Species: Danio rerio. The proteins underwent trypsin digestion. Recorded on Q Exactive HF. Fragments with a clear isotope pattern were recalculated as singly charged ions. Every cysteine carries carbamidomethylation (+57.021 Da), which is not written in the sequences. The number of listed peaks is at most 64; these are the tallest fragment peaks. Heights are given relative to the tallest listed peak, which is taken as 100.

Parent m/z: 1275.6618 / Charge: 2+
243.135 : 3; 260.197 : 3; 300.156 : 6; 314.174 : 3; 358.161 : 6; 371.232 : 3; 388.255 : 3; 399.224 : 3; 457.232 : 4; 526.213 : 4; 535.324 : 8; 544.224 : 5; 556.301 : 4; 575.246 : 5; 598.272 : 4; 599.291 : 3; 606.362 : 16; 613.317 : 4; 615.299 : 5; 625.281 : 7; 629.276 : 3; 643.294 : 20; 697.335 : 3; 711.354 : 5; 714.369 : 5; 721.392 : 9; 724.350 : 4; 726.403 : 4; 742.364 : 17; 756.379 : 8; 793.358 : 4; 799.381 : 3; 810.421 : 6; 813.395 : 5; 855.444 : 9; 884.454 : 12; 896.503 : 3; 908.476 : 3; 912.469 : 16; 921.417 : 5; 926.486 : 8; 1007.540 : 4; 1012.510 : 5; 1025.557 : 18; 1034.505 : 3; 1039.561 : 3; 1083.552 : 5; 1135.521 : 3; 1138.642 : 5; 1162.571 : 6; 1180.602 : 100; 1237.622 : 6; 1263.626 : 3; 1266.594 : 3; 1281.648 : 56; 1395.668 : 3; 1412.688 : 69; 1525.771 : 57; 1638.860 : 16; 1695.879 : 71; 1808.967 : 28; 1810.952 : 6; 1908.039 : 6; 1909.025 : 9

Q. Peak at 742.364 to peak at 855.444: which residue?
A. The match is leucine or isoleucine (L/I): gap 113.080, residue mass 113.084.

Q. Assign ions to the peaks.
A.
| m/z | ion |
|---|---|
| 260.197 | y2 +LK |
| 388.255 | y3 +Q |
| 535.324 | y4 +F |
| 606.362 | y5 +A |
| 721.392 | y6 +D |
| 884.454 | y7 +Y |
| 1012.510 | y8 +Q |
| 1083.552 | y9 +A |
| 1180.602 | y10 +P |
| 1281.648 | y11 +T |
| 1412.688 | y12 +M |
| 1525.771 | y13 +L |
| 1638.860 | y14 +L |
| 1695.879 | y15 +G |
| 1808.967 | y16 +L |
| 1908.039 | y17 +V |
| 300.156 | b3 +GEL |
| 544.224 | b5 +ED |
| 643.294 | b6 +V |
| 742.364 | b7 +V |
| 855.444 | b8 +L |
| 912.469 | b9 +G |
| 1025.557 | b10 +L |
| 1138.642 | b11 +L |
| 371.232 | y3-17 |
| 1395.668 | y12-17 |
| 526.213 | b5-18 |
| 625.281 | b6-18 |
| 724.350 | b7-18 |
| 1007.540 | b10-18 |
| 615.299 | a6 |
| 714.369 | a7 |
| 243.135 | int(EL) |
| 314.174 | int(DVV) |
| 358.161 | int(LED) |
| 457.232 | int(LEDV) |
| 575.246 | int(PAQYD) |

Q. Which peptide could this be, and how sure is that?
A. GELEDVVLGLLMTPAQYDAFQLK
Confidence: 99%
Runners-up: -

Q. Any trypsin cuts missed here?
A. The peptide contains none.

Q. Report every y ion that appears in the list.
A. y2, y3, y4, y5, y6, y7, y8, y9, y10, y11, y12, y13, y14, y15, y16 and y17.

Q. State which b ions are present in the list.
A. b3, b5, b6, b7, b8, b9, b10 and b11.